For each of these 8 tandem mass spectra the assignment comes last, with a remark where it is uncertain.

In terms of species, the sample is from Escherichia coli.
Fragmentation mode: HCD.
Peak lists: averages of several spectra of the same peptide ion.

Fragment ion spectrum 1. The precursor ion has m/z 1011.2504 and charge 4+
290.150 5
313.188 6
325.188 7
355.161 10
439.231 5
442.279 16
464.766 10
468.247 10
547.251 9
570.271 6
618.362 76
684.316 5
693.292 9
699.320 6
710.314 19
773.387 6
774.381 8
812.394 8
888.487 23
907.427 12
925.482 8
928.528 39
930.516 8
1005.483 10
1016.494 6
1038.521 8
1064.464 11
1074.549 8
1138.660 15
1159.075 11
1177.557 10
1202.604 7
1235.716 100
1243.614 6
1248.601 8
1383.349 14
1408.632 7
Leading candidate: AAFEQYPQEIAC(+57.02)IIVEPVAGN(+0.98)MN(+0.98)C(+57.02)VPPLPEFLPGLR
Match confidence: 0.90
Explained intensity: 69%; Source protein: Glutamate-1-semialdehyde 2,1-aminomutase (hemL, P23893)
Marked peaks: 442.279 y4 | 928.528 y8 | 464.766 y8 2+ | 1138.660 y10 +PL | 1235.716 y11 +P | 618.362 y11 2+ | 290.150 b3 +AAF | 547.251 b5 +EQ | 710.314 b6 +Y | 1064.464 b9 +PQE | 1177.557 b10 +I | 1248.601 b11 +A | 1408.632 b12 +C(+57.02) | 693.292 b6-NH3 | 325.188 int(PVAG) | 355.161 int(PQE) | 468.247 int(PQEI) | 699.320 int(PQEIAC(+57.02))

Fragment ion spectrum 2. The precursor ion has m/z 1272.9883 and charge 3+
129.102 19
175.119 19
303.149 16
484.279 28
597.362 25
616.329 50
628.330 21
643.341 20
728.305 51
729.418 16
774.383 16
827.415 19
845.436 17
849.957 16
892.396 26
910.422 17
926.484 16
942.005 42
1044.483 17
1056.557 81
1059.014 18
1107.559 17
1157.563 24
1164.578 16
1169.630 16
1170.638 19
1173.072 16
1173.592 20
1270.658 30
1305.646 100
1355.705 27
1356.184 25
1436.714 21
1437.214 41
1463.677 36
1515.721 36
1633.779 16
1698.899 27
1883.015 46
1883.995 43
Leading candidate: AIIDAILN(+0.98)GSLDNAETFTLPMFN(+0.98)LAIPTELPGVDTK
Match confidence: 0.30
Other candidates: AIIDAILN(+0.98)GSLDN(+0.98)AETFTLPMFNLAIPTELPGVDTK, probability 0.25; AIIDAILNGSLDN(+0.98)AETFTLPMFN(+0.98)LAIPTELPGVDTK, probability 0.05
Marked peaks (first sequence): 616.329 y6 | 729.418 y7 +L | 1056.557 y10 +PTE | 1169.630 y11 +I | 484.279 b5 | 597.362 b6 +I | 129.102 y1-H2O | 1170.638 y11 13C

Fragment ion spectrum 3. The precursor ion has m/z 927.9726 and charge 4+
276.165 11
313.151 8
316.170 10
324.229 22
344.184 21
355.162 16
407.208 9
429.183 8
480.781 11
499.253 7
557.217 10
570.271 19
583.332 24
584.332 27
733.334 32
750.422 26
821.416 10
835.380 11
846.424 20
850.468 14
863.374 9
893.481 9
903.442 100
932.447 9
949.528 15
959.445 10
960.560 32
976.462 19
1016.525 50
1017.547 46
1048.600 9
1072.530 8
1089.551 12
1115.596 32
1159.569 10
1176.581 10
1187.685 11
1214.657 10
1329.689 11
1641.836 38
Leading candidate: ALMMSTNNILSPAN(+0.98)GEPIIVPSQDVVLGLYYMTR
Match confidence: 0.90
Explained intensity: 59%; Source protein: DNA-directed RNA polymerase subunit beta' (rpoC, P0A8T7)
Marked peaks: 276.165 y2 +TR | 407.208 y3 +M | 570.271 y4 +Y | 733.334 y5 +Y | 846.424 y6 +L | 903.442 y7 +G | 1016.525 y8 +L | 1115.596 y9 +V | 1214.657 y10 +V | 1329.689 y11 +D | 1641.836 y14 +PSQ | 821.416 y14 2+ | 316.170 b3 +ALM | 863.374 b8 | 976.462 b9 +I | 1089.551 b10 +L | 1176.581 b11 +S | 1072.530 b10-NH3 | 835.380 a8 | 313.151 int(PSQ) | 324.229 int(PII)

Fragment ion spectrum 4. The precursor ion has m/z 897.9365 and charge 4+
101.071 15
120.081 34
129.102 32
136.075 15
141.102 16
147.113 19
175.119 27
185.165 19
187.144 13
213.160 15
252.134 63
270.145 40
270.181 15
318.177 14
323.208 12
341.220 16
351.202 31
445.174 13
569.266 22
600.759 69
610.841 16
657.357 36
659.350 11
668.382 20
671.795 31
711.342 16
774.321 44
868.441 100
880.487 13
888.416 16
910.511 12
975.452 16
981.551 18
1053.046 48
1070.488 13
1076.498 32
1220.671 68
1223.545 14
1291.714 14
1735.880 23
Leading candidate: AAPMM(+15.99)QQPAQSN(+0.98)AAAPATVPSMEAPAAAEISGHIVR
Match confidence: 0.45
Other candidates: AAPM(+15.99)MQQPAQSN(+0.98)AAAPATVPSMEAPAAAEISGHIVR, probability 0.45
Source protein: Biotin carboxyl carrier protein of acetyl-CoA carboxylase (accB, P0ABD8)
Marked peaks (first sequence): 175.119 y1 +R | 668.382 y6 | 910.511 y8 +EI | 981.551 y9 +A | 1220.671 y12 +PAA | 610.841 y12 2+ | 1291.714 y13 +A | 1735.880 y17 | 868.441 y17 2+ | 774.321 b7 | 1070.488 b10 +PAQ | 252.134 int(PAT-H2O) | 270.145 int(PAT) | 445.174 int(PSME) | 101.071 imm Q

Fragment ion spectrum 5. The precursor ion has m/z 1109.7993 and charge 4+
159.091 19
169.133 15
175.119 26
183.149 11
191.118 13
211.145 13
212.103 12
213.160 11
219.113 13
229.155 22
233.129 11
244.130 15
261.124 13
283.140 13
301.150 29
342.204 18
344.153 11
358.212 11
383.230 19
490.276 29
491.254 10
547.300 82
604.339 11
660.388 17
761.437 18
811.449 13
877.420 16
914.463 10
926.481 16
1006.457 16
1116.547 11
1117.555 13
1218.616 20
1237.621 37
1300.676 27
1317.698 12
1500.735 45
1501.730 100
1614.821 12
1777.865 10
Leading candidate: AFATGLPVFMVN(+0.98)TN(+0.98)TWQTSLSLQSFNLEVPVDDHERIEK
Match confidence: 0.25
Other candidates: AFATGLPVFMVNTN(+0.98)TWQTSLSLQSFN(+0.98)LEVPVDDHERIEK, probability 0.20; AFATGLPVFMVN(+0.98)TNTWQTSLSLQSFN(+0.98)LEVPVDDHERIEK, probability 0.15
Marked peaks (first sequence): 811.449 y6 | 926.481 y7 +D | 1237.621 y10 +PVD | 219.113 b2 +AF | 1116.547 b11-H2O | 191.118 a2 | 159.091 imm W | 1117.555 b11-H2O 13C

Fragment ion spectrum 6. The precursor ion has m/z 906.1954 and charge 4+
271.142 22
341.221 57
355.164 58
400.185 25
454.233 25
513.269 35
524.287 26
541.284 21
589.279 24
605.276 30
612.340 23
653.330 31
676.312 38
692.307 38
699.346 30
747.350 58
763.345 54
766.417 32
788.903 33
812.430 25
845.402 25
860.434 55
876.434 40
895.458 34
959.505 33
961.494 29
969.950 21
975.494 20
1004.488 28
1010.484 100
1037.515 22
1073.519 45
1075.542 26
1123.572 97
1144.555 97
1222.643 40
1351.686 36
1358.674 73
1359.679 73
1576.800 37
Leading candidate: AAGAELVGM(+15.99)EDLAEQIKKGEMNFDVVIASPDAMR
Match confidence: 0.45
Other candidates: AAGAELVGMEDLAEQIKKGEM(+15.99)NFDVVIASPDAMR, probability 0.20; AAGAELVGMEDLAEQIKKGEMNFDVVIASPDAM(+15.99)R, probability 0.20
Marked peaks (first sequence): 589.279 y5 | 676.312 y6 +S | 747.350 y7 +A | 860.434 y8 +I | 959.505 y9 +V | 271.142 b4 | 400.185 b5 +E | 513.269 b6 +L | 612.340 b7 +V

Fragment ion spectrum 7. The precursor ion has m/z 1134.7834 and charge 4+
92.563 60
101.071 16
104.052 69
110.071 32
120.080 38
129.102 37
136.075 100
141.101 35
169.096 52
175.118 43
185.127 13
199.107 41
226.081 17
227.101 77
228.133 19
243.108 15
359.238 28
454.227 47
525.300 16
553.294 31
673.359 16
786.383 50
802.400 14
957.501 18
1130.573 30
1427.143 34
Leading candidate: AAMEDVLKVQDQN(+0.98)QIPELN(+0.98)VYQC(+57.02)GTYQMHSLQEAQDIAR
Match confidence: 0.60
Marked peaks: 175.118 y1 +R | 359.238 y3 +IA | 673.359 y6 +AQD | 802.400 y7 +E | 1130.573 y10 +SLQ | 957.501 b9 | 185.127 int(IA) | 199.107 int(PE-CO) | 227.101 int(PE) | 228.133 int(VQ) | 454.227 int(N(+0.98)QIP) | 101.071 imm Q | 104.052 imm M | 110.071 imm H | 136.075 imm Y

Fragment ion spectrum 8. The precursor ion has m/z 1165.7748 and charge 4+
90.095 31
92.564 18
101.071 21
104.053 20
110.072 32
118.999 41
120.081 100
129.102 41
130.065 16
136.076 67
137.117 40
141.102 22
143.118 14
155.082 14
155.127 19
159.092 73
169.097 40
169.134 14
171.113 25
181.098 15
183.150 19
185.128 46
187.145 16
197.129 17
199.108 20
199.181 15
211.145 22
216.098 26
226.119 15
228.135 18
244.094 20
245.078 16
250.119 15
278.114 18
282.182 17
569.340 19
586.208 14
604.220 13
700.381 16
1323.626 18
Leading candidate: AGWCADYNEPTSFLNTMLSNSSMNTAHYKSPAFDSIM(+15.99)AETLK
Match confidence: 0.35
Other candidates: AGWCADYNEPTSFLNTMLSNSSM(+15.99)NTAHYKSPAFDSIMAETLK, probability 0.20; AGWCADYNEPTSFLNTM(+15.99)LSNSSMNTAHYKSPAFDSIMAETLK, probability 0.05
Marked peaks (first sequence): 1323.626 y24 2+ | 604.220 b6 | 129.102 y1-H2O | 586.208 b6-H2O | 101.071 a2 | 104.053 imm M | 110.072 imm H | 120.081 imm F | 136.076 imm Y | 159.092 imm W